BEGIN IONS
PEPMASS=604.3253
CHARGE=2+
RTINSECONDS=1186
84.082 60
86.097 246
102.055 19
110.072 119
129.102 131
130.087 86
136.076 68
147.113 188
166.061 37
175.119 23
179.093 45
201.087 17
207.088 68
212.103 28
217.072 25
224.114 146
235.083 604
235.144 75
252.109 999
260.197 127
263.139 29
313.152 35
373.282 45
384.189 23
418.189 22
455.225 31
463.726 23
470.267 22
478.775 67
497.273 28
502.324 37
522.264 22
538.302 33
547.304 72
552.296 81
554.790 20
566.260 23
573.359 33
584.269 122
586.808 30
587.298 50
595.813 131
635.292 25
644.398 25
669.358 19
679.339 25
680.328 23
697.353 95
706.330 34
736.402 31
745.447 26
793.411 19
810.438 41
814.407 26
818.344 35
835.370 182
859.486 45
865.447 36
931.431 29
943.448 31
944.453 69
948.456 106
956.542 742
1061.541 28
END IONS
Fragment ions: 147.113 (y_1); 260.197 (y_2); 373.282 (y_3); 502.324 (y_4); 573.359 (y_5); 644.398 (y_6); 745.447 (y_7); 859.486 (y_8); 956.542 (y_9); 478.775 (y_9²⁺); 547.304 (y_10²⁺); 252.109 (b_2); 635.292 (b_6); 706.330 (b_7); 835.370 (b_8); 418.189 (b_8²⁺); 948.456 (b_9); 1061.541 (b_10); 129.102 (y_1-H2O); 130.087 (y_1-NH3); 538.302 (y_10-H2O²⁺); 235.083 (b_2-NH3); 818.344 (b_8-NH3); 931.431 (b_9-NH3); 522.264 (b_10-H2O²⁺); 224.114 (a_2); 595.813 (precursor-NH3²⁺); 201.087 (internal AE); 212.103 (internal PN); 313.152 (internal PNT); 384.189 (internal PNTA); 455.225 (internal PNTAA); 584.269 (internal PNTAAE); 84.082 (imm K-NH3); 86.097 (imm L/I); 102.055 (imm E); 110.072 (imm H)
Peptide: NHPNTAAEILK (99%)
Molecular formula: C52H86N16O17
Calculated mass: 1206.6357 Da
Precursor mass error: +0.3 ppm
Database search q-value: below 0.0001
Protein: RNA polymerase sigma factor RpoD (rpoD, A0A6L9JME3)
Residues: 242-252
Taxon: Photorhabdus laumondii
Stretches of unproven order: none

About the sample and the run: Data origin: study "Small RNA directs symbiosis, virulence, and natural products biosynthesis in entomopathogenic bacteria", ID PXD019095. In terms of species, the sample is from Photorhabdus laumondii. Proteolysis: trypsin. Recorded on Q Exactive.